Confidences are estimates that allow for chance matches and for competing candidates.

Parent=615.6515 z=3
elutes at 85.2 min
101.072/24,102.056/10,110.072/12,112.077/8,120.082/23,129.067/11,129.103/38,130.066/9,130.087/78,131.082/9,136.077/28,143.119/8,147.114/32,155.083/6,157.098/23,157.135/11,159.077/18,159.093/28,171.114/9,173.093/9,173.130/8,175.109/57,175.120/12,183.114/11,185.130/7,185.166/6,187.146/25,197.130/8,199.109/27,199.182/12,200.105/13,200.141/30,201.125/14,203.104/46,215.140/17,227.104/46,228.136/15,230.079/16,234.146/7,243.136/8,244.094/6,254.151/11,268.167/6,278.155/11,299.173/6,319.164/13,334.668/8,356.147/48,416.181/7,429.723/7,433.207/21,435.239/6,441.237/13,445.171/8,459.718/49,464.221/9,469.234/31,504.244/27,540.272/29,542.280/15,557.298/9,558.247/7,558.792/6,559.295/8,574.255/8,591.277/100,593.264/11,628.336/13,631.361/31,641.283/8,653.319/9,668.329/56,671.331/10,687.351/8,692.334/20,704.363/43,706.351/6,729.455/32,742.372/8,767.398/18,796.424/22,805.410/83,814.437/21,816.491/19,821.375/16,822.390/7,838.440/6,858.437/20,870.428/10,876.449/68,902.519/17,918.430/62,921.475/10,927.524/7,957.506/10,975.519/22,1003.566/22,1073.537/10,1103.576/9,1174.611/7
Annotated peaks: [(101.07, "immonium Q"), (102.06, "immonium E"), (129.10, "y1-H2O"), (130.09, "y1-NH3"), (147.11, "y1"), (175.11, "a2"), (203.10, "b2"), (299.17, "int(AQV)"), (319.16, "y3"), (356.15, "int(PEE)"), (416.18, "y4-NH3"), (429.72, "y9-H2O++"), (433.21, "y4"), (469.23, "int(PEEI)"), (504.24, "y5"), (540.27, "int(PEEIA)"), (558.25, "b5"), (574.26, "y6-NH3"), (591.28, "y6"), (653.32, "b6-H2O"), (668.33, "int(PEEIAQ)"), (671.33, "b6"), (704.36, "y7"), (742.37, "b7"), (805.41, "y8"), (858.44, "y9-H2O"), (870.43, "b8"), (876.45, "y9"), (957.51, "y10-H2O"), (975.52, "y10"), (1103.58, "y11"), (1174.61, "y12")]
Possible sequences:
* TTPEEIAQVATISANGDK 99%
Elemental formula: C77H129N21O31
Calculated monoisotopic mass: 1843.9163 Da
Precursor error: +8.8 ppm
Measured neutral mass: 1843.933 Da
Residues whose order the peaks leave open: P3-E5, G16-D17

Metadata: The sample was taken from Homo sapiens. Sample details: material: saliva; clinical group: healthy; fraction: 4. The peptide ions were fragmented by HCD.